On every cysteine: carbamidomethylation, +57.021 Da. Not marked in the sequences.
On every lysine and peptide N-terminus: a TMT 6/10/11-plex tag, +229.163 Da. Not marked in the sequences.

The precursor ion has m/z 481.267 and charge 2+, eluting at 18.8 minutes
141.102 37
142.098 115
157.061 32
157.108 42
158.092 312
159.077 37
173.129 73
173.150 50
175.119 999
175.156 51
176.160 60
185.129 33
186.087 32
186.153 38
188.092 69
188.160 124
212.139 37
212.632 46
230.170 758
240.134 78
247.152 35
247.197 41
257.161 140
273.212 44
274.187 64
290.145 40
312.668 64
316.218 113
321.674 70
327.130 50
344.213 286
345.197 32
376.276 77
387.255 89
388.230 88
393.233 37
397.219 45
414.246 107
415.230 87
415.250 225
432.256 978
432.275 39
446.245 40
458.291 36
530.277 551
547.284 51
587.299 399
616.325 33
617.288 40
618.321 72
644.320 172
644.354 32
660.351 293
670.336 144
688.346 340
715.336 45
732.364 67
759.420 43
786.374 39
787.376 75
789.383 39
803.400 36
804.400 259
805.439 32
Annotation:
mz,ion
175.119,y1 +R
274.187,y2 +V
432.256,y4 +GT
547.284,y5 +D
618.321,y6 +A
344.213,b1 +N
415.250,b2 +A
530.277,b3 +D
587.299,b4 +G
688.346,b5 +T
157.108,y1-H2O
158.092,y1-NH3
257.161,y2-NH3
414.246,y4-H2O
415.230,y4-NH3
670.336,b5-H2O
316.218,a1
387.255,a2
660.351,a5
159.077,int GT
230.170,cleaved tag
Call: NADGTVR (99%)
PTMs: only the fixed ones | Monoisotopic mass: 960.5191 Da | Intensity explained: 71% | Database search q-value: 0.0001 | Observed mass: 960.519 Da | Order not fixed by the main ion series: none

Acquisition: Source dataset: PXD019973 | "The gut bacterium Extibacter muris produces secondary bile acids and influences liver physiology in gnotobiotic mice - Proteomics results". Derived from Mus musculus. Sample details: material: liver. The digest was prepared with trypsin. Acquisition instrument: Q Exactive HF.